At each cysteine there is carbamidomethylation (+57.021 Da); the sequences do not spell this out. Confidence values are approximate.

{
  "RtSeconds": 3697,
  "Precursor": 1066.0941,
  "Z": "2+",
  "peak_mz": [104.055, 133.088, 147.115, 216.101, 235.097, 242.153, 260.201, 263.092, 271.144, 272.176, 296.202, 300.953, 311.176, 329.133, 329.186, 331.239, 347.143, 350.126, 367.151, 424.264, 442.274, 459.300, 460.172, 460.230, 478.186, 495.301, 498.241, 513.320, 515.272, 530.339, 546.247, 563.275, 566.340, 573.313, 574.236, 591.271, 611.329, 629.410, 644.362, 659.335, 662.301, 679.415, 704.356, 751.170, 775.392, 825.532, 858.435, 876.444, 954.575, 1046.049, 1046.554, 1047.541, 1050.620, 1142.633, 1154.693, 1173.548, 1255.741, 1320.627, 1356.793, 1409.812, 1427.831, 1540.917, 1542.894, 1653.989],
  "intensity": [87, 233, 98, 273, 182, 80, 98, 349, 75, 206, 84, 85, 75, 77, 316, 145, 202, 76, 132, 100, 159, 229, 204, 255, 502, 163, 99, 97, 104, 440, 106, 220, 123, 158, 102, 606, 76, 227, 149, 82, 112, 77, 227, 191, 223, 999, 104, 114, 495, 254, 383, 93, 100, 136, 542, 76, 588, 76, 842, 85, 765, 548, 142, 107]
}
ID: MMSQILATTSLEPVVAQAIK - almost certain
Modified residues: none
Formula: C93H163N23O29S2
Monoisotopic mass: 2130.1428 Da
Bond coverage: 16 of 19
Precursor neutral mass: 2130.174 Da
Order not shown by the fragments: S10-L11, P13-V14
Identified fragments: 147.12 [y1], 260.20 [y2], 331.24 [y3], 459.30 [y4], 530.34 [y5], 629.41 [y6], 825.53 [y8], 954.58 [y9], 1154.69 [y11], 1255.74 [y12], 1356.79 [y13], 1427.83 [y14], 1540.92 [y15], 1653.99 [y16], 263.09 [b2], 350.13 [b3], 478.19 [b4], 591.27 [b5], 704.36 [b6], 775.39 [b7], 876.44 [b8], 442.27 [y4-NH3], 1409.81 [y14-H2O], 460.17 [b4-H2O], 858.44 [b8-H2O], 235.10 [a2], 563.28 [a5], 216.10 [internal-SQ], 242.15 [internal-QI], 271.14 [internal-AQA], 296.20 [internal-PVV], 311.18 [internal-SQI-H2O], 329.13 [internal-MSQ-H2O], 329.19 [internal-SQI], 347.14 [internal-MSQ], 460.23 [internal-MSQI], 495.30 [internal-PVVAQ], 566.34 [internal-PVVAQA], 104.06 [Imm-M]

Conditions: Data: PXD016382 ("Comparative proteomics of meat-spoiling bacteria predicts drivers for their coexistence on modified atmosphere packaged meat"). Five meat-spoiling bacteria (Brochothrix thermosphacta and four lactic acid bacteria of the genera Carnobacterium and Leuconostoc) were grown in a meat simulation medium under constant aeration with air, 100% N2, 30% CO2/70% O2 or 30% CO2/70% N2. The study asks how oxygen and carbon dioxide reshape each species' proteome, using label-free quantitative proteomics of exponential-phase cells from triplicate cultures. Conditions of this sample: material: bacterial cells; medium: meat simulation medium; time: exponential growth phase. Protease used: trypsin. Instrument = Q Exactive HF-X; fragmentation = HCD.